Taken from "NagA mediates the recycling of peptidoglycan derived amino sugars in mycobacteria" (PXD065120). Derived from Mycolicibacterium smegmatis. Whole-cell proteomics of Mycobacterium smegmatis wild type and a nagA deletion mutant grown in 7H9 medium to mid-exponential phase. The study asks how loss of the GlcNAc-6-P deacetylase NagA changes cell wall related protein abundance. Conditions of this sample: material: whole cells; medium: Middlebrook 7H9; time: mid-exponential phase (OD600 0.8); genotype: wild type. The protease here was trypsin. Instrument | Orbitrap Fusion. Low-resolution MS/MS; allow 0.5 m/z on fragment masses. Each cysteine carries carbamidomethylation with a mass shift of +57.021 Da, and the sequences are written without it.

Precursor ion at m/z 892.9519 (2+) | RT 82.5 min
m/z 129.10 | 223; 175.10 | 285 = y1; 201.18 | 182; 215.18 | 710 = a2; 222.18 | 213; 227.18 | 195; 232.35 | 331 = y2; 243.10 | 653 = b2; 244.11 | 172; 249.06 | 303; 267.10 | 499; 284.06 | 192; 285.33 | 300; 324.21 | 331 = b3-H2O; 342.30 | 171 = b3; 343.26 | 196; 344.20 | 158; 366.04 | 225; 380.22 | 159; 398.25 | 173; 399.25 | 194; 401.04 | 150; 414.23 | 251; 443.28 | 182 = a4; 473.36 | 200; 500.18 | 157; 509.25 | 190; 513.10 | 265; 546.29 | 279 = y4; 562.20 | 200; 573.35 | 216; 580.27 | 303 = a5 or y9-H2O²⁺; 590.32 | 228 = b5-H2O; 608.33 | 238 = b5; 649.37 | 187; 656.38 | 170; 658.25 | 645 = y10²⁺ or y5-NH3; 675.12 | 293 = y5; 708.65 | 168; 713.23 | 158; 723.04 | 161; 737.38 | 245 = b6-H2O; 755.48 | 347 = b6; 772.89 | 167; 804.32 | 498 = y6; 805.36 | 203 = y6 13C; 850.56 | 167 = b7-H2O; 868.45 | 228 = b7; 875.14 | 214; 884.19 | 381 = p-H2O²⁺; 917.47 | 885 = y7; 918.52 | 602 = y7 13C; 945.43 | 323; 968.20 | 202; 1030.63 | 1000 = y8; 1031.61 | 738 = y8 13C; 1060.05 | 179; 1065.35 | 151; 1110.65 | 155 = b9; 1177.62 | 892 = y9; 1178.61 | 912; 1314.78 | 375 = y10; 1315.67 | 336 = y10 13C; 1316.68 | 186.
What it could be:
* ELVEHFILEEQWGR	high, 99%
Modifications: none
Share of listed intensity explained: 59%
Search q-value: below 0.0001
Protein match: Acyl-acyl-carrier protein desaturase DesA2 (desA2, I7GF12)
Position in protein: 85-98
Taxon: Mycolicibacterium smegmatis
Measured neutral mass: 1783.889 Da
Order not fixed by the main ion series: E1-L2, Q11-W12